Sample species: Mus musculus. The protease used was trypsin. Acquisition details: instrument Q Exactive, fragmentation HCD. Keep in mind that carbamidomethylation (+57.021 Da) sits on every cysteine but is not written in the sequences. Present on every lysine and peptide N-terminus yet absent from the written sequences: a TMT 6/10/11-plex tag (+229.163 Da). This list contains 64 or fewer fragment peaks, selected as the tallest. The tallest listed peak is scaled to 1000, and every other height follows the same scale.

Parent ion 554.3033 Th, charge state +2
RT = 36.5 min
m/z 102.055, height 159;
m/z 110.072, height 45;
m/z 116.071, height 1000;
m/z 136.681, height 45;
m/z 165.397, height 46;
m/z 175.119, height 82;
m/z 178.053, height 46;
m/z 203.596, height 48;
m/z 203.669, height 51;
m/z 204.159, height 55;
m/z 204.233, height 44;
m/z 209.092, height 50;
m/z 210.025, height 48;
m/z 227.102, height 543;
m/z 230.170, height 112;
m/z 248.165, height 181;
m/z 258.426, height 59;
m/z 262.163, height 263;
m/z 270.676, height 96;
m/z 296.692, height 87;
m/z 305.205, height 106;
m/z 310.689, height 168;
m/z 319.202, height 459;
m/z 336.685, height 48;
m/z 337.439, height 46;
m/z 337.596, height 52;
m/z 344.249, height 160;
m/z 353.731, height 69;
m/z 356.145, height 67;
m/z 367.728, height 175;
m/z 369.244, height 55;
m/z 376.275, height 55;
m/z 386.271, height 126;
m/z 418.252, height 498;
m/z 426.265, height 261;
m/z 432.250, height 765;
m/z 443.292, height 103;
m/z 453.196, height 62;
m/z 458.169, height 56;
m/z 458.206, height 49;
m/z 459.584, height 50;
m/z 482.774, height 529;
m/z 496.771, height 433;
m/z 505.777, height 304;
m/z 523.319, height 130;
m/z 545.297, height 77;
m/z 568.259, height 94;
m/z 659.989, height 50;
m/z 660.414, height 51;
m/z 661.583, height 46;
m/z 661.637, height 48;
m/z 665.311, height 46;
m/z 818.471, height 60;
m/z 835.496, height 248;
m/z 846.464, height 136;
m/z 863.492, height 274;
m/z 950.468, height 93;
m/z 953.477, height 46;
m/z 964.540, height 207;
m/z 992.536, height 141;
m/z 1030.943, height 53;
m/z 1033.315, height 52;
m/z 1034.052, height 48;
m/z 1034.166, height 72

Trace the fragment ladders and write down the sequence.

Precursor m/z = 554.3033, charge = 2+, neutral mass = 1106.592 Da.

Here is the y series, read from the C-terminus and starting from water plus a proton (19.018):
y1 116.071: +97.053 = P
y? 568.259: +452.188 = residues not identified by this step
y? 665.311: +97.052 = P
Beyond the last y ion, up to the whole peptide (MH+): 442.29 = a gap that fits G + R, or N + V, after taking off the terminal +229.16 (order open)

b-ion ladder, read starting at the N-terminus, from a single proton (1.007):
b1 386.271: +385.264 = R with the terminal +229.16
b2 443.292: +57.021 = G
b? 863.492: +420.200 = residues not identified by this step
b? 992.536: +129.044 = E
Spacing between the final b ion and MH+ minus water: 97.05 = P

The complement of y 568.259 lies 323.14 from b 863.492: a gap that fits H + W (order open)

That gives RGP[gap 323.14]EP; these steps do not settle the rest.

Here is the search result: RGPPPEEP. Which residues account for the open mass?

323.14 Da is PPE, whose residues add up to 323.148.
Peptide mass: 1106.592 Da (calculated).

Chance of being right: 99%
Peak identities:
* 102.055 = imm. E
* 116.071 = y1
* 227.102 = y2-H2O
* 230.170 = cleaved tag
* 310.689 = b4-NH3++
* 319.202 = b4++
* 356.145 = y3-H2O
* 367.728 = b5++
* 386.271 = b1
* 426.265 = b2-NH3
* 432.250 = b6++
* 443.292 = b2
* 453.196 = y4-H2O
* 496.771 = b7++
* 523.319 = b3-NH3
* 545.297 = p-H2O++
* 568.259 = y5
* 665.311 = y6
* 835.496 = a6
* 846.464 = b6-NH3
* 863.492 = b6
* 964.540 = a7
* 992.536 = b7